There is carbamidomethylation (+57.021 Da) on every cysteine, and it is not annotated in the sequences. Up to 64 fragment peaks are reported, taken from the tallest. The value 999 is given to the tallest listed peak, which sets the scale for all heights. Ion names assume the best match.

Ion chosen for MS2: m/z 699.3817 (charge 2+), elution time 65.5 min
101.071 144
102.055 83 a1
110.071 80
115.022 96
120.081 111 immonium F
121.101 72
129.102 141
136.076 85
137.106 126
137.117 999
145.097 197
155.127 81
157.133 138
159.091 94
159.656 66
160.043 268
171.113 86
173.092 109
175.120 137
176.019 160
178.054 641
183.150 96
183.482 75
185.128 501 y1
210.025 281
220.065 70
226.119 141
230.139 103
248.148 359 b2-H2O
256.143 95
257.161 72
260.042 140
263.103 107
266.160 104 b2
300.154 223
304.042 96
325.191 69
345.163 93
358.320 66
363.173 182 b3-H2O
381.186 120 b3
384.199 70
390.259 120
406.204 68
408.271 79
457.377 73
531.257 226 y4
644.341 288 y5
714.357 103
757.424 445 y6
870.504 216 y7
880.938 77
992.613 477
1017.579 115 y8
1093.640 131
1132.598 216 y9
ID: EK[Label:13C(6)15N(2)]DFIILSCVR[Label:13C(6)15N(4)]
Probability: 99%
Monoisotopic mass: 1396.7503 Da | Matched intensity: 31% | Bonds covered: 7 of 10 | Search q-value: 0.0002 | Taxon: Homo sapiens

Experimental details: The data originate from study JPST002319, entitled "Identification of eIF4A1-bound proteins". Derived from Homo sapiens. The study identifies proteins bound to the translation initiation factor eIF4A1 in HEK293 cells. Lysates from unlabelled naive cells and heavy-labelled cells expressing SBP-tagged eIF4A1 were subjected to streptavidin pulldown and pooled for a single SILAC LC-MS/MS analysis. SILAC labelling (light naive, heavy SBP-eIF4A1); streptavidin pulldown from lysates; pulldowns pooled; LC-MS/MS on Q Exactive. The sample: strain: HEK293; material: cells; extract: streptavidin pulldown; silac mix: light naive cells vs heavy SBP-tagged eIF4A1-expressing cells. Proteolytic enzyme: trypsin. Instrument for these spectra: Q Exactive.